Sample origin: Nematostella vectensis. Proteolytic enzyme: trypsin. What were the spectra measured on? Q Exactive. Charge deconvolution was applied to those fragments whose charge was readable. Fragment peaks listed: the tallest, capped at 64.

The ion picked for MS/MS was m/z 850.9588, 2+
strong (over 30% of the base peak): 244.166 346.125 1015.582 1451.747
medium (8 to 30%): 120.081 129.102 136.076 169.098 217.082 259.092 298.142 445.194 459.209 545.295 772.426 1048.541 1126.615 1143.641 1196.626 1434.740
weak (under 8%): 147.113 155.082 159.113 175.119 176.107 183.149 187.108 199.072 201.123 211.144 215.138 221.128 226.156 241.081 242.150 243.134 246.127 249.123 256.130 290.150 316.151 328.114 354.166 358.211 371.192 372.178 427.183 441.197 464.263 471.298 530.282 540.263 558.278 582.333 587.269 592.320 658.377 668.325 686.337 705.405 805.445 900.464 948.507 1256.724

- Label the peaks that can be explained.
  y1 +K at 147.113, y2 +P at 244.166, y5 +SVD at 545.295, y6 +I at 658.377, y7 +F at 805.445, y9 +PL at 1015.582, y10 +Q at 1143.641, y11 +L at 1256.724, b2 +VS at 187.108, b3 +E at 316.151, b4 +E at 445.194, b5 +L at 558.278, b6 +Q at 686.337, y1-H2O at 129.102, y2-H2O at 226.156, y10-NH3 at 1126.615, b2-H2O at 169.098, b3-H2O at 298.142, b4-H2O at 427.183, b5-H2O at 540.263, b6-H2O at 668.325, a2 at 159.113, a5 at 530.282, internal PL-CO at 183.149, internal SE-H2O at 199.072, internal IS at 201.123, internal PL at 211.144, internal EL-CO at 215.138, internal SE at 217.082, internal EE-H2O at 241.081, internal LQ at 242.150, internal EL at 243.134, internal EE at 259.092, internal SEE-H2O at 328.114, internal SEE at 346.125, internal EEL-H2O at 354.166, internal PLF at 358.211, internal ELQ at 371.192, internal EEL at 372.178, internal SEEL at 459.209, internal PLFI at 471.298, immonium F at 120.081

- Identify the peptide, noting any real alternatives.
  VSEELQPLFISVDPK
Match confidence: 99%

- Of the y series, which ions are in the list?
  y1, y2, y5, y6, y7, y9, y10 and y11.

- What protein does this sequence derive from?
  Uncharacterized protein (NEMVEDRAFT_v1g79458, A7REY8), residues 102 to 116.